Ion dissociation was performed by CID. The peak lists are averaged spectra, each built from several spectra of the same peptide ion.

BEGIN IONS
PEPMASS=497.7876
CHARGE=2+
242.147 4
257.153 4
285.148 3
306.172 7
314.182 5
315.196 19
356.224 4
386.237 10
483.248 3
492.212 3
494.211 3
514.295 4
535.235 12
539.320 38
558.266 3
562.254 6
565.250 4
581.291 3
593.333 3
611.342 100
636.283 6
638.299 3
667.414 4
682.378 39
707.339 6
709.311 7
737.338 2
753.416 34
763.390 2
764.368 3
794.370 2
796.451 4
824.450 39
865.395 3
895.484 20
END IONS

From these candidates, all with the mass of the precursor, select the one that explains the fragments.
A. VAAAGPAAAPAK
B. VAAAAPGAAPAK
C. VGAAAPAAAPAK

VAAAAPGAAPAK (B). The b and y ion matches total 7 for A, 10 for B and 3 for C.

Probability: 0.99
Annotated peaks:
611.34 y7
682.38 y8
824.45 y10
753.42 y9
895.48 y11
315.20 y3
386.24 y4
306.17 y7(2+)
242.15 b3
514.30 y6
285.15 AAAA internal